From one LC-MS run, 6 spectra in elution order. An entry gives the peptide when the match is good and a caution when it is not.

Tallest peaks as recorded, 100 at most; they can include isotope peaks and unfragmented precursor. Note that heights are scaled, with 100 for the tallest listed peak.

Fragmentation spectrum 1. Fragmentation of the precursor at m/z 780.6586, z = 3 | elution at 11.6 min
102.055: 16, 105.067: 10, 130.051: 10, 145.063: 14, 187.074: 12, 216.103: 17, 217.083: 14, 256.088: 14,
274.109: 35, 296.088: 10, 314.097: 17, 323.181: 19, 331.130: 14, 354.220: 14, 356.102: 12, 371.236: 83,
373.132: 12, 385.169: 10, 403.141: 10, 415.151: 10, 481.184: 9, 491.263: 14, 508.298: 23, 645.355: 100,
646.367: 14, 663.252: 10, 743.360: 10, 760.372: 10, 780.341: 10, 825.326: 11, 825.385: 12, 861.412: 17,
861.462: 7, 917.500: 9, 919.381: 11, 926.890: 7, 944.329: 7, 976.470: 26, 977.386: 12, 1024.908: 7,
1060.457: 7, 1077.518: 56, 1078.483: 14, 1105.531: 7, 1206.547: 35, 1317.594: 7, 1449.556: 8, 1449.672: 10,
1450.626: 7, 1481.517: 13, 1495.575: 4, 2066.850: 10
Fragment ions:
imm. E: 102.055
b2: 145.063
internal ES: 217.083
b3-H2O: 256.088
y5++: 323.181
y3-NH3: 354.220
y3: 371.236
internal EDQ: 373.132
y4-NH3: 491.263
y4: 508.298
y5: 645.355
y6-NH3: 743.360
y6: 760.372
y8: 976.470
b19-H2O++: 1024.908
y9-NH3: 1060.457
y9: 1077.518
y10: 1206.547
y11-NH3: 1317.594
y18: 2066.850
Match: SGESQDSAEDQETDTDHHPVR (confidence 90%)

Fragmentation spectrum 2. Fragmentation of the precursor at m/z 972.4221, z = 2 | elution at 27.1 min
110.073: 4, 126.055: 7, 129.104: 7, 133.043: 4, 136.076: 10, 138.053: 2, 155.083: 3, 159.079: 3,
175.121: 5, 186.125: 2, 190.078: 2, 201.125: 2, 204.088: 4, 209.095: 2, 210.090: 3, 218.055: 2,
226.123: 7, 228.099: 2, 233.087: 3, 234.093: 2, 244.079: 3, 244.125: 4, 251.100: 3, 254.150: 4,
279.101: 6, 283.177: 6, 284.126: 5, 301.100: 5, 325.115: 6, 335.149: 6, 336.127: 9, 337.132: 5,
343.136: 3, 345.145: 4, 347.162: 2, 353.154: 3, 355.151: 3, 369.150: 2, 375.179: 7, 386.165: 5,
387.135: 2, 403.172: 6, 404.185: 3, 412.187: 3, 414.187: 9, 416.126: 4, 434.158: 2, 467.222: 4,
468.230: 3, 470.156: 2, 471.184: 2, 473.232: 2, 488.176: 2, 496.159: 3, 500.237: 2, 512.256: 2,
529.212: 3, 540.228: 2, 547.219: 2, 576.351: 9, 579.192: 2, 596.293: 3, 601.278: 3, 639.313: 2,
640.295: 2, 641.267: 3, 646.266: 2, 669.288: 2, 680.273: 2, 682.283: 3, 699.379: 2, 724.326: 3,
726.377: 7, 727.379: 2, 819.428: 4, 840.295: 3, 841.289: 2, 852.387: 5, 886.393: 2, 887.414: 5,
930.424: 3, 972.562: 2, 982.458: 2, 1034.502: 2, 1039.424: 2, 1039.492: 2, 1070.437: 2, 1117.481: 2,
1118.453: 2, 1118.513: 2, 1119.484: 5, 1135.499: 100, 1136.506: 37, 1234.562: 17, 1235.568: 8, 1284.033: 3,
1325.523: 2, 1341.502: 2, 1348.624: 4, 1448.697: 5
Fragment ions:
imm. C(cam): 133.043
imm. Y: 136.076
y1: 175.121
a2: 251.100
internal VPG: 254.150
b2: 279.101
internal PGE: 284.126
internal EQGA: 386.165
y3: 467.222
b4: 496.159
b5-H2O: 579.192
y6: 724.326
y7: 852.387
y10-H2O: 1117.481
y10-NH3: 1118.453
y10: 1135.499
y10 13C: 1136.506
y11: 1234.562
y11 13C: 1235.568
y13: 1448.697
Match: YDGC[+57.0215]TIVPGEQGAEYER (confidence 99%)

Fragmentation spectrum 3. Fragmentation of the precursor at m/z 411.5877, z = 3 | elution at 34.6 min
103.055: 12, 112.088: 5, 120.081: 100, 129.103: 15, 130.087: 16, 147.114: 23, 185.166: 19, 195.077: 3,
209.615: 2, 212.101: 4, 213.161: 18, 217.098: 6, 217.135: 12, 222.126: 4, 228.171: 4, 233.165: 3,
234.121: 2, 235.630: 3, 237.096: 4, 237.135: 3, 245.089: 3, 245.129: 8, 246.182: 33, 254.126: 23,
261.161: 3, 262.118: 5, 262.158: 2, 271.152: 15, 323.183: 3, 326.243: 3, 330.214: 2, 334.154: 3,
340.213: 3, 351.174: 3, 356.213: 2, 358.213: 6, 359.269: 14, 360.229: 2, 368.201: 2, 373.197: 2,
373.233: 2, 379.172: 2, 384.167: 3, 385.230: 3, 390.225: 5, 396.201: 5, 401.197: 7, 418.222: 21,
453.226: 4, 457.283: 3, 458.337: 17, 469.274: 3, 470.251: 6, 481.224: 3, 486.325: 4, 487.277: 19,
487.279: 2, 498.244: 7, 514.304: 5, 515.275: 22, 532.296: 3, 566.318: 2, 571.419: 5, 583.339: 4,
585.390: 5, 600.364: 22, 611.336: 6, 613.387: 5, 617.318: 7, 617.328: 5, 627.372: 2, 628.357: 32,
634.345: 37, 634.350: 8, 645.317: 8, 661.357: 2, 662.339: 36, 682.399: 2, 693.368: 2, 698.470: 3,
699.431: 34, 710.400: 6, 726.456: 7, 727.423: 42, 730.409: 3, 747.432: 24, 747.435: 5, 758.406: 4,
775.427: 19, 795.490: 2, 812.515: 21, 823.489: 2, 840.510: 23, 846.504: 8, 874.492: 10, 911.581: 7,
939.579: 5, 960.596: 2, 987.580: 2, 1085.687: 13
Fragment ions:
imm. R-NH3: 112.088
imm. F: 120.081
y1-H2O: 129.103
y1-NH3: 130.087
y1: 147.114
b3++: 209.615
y2-H2O: 228.171
a2: 234.121
y2: 246.182
b2: 262.118
internal LVI: 326.243
internal PFL: 358.213
y3: 359.269
internal FLV: 360.229
a3: 390.225
b3-NH3: 401.197
b3: 418.222
internal PFLV: 457.283
y4: 458.337
y8++: 486.325
a4: 487.279
b4-NH3: 498.244
b4: 515.275
y5: 571.419
a5: 634.350
b5-NH3: 645.317
b5: 662.339
a6: 747.432
b6-NH3: 758.406
b6: 775.427
a7: 846.504
b7: 874.492
b8: 987.580
y9: 1085.687
Match: FNRPFLVIVK (confidence 99%)

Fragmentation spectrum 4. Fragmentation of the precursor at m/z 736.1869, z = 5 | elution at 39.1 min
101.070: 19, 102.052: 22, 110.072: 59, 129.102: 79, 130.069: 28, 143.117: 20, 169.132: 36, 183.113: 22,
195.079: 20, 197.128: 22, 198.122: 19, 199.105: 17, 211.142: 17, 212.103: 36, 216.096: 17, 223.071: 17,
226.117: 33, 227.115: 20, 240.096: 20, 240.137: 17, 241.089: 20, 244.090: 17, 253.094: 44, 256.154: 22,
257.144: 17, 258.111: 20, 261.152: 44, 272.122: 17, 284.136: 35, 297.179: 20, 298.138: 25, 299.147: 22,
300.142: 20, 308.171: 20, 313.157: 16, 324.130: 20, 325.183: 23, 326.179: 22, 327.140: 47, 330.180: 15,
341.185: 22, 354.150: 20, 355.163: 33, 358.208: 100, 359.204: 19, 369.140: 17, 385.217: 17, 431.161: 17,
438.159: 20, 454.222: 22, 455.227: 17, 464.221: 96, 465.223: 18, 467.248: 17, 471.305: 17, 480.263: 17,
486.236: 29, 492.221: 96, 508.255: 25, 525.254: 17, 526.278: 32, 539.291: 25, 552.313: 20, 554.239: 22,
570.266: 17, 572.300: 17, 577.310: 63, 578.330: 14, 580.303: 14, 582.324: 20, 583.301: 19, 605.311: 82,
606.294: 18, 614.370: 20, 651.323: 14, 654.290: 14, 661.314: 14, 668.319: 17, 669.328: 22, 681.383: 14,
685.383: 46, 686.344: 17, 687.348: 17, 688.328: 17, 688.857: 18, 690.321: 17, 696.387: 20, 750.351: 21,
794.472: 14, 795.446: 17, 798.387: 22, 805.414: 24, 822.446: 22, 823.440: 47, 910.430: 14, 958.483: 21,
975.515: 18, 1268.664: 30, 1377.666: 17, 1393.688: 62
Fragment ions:
imm. Q: 101.070
imm. H: 110.072
y1-H2O: 129.102
b2-NH3: 226.117
y2: 261.152
b3-NH3: 313.157
b3: 330.180
y3-NH3: 341.185
y3: 358.208
b5: 572.300
y5-NH3: 582.324
b6: 685.383
b12-H2O++: 688.328
b7-NH3: 805.414
b7: 822.446
b12: 1393.688
Match: KNSELIHPWSNSIISVPAEGHIPVQEQSQIPNK (confidence 60%)

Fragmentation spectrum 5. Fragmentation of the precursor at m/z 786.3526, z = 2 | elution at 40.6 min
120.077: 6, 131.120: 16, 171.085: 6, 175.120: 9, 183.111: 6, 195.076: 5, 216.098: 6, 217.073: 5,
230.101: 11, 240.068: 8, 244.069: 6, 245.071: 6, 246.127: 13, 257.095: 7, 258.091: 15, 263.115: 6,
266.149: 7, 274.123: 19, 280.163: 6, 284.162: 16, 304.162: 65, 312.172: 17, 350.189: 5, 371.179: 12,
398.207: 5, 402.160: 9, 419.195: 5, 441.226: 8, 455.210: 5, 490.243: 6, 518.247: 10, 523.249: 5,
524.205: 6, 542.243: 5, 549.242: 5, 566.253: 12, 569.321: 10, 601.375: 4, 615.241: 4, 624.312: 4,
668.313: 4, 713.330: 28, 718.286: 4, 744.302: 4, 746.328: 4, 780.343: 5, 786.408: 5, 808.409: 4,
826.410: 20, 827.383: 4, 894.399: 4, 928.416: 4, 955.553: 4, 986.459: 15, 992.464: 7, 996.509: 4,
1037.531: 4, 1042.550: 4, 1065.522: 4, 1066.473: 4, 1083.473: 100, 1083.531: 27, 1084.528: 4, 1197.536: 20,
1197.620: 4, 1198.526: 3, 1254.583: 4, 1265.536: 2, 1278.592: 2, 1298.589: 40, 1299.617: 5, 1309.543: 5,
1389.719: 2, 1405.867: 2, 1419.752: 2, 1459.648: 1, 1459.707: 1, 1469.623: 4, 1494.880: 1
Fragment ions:
y1: 175.120
internal TN: 216.098
a2: 246.127
internal PC[+57.0215]: 258.091
b2: 274.123
y2: 304.162
y3-NH3: 402.160
y3: 419.195
internal PC[+57.0215]LF: 518.247
y8++: 542.243
y4-NH3: 549.242
y4: 566.253
y5: 713.330
internal PC[+57.0215]LFFD: 780.343
y6-H2O: 808.409
y6: 826.410
y7: 986.459
y8-NH3: 1066.473
y9: 1197.536
y10: 1298.589
Match: LC[+57.0215]TNPC[+57.0215]LFFDER (confidence 99%)

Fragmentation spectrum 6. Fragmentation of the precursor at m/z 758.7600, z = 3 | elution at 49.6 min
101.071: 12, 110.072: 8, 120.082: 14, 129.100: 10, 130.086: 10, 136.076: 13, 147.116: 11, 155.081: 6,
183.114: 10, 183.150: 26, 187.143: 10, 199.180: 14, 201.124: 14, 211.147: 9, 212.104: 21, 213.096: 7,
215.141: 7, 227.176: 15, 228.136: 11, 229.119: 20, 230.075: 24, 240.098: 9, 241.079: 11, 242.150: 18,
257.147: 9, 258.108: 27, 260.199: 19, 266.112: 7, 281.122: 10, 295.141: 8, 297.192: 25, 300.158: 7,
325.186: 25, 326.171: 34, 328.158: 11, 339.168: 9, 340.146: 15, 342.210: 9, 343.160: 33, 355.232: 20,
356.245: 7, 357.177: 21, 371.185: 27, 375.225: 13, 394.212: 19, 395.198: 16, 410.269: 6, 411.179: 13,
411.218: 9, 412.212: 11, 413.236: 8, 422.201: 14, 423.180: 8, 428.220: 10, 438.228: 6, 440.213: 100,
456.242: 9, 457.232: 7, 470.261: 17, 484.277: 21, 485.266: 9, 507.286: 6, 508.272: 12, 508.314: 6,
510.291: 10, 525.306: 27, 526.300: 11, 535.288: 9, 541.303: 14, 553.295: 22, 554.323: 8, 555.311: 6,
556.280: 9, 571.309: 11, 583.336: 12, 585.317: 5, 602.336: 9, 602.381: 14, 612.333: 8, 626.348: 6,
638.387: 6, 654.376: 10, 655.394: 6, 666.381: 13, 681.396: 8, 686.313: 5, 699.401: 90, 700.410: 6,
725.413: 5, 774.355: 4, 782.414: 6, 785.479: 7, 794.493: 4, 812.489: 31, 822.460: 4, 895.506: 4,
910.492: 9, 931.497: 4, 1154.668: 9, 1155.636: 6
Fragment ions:
imm. Q: 101.071
y1-NH3: 130.086
y1: 147.116
a2: 199.180
internal PGG: 212.104
b2: 227.176
internal GGL: 228.136
internal VAA: 242.150
y2: 260.199
internal LPGG: 325.186
internal PID: 326.171
internal QEV-H2O: 339.168
internal IDN: 343.160
b3: 355.232
internal QEV: 357.177
y3: 375.225
internal PIDN: 440.213
internal IDNI: 456.242
internal LQEV: 470.261
b4: 484.277
internal PIDNI: 553.295
b5: 583.336
y6-NH3: 585.317
b6: 654.376
internal PIDNIL: 666.381
y7-H2O: 681.396
y7: 699.401
y7 13C: 700.410
b7: 725.413
y8: 812.489
b9: 910.492
Match: ILQEVAAGQPIDNILPGGLDLK (confidence 99%)

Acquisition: Taxonomy: Oryctolagus cuniculus. The study asks whether 18 generations of selection for daily weight gain in a paternal rabbit line changed semen traits, the seminal plasma and sperm proteome, and fertility, by comparing two groups re-derived from vitrified embryos. These runs form a spectral library: a pool of seminal plasma from both groups, split into gel slices and run in data-dependent mode to support later SWATH quantification. The sample: strain: paternal line R; material: seminal plasma; extract: 1D SDS-PAGE gel slices, in-gel trypsin digest. Protein cleavage by trypsin. Data were collected on TripleTOF 5600.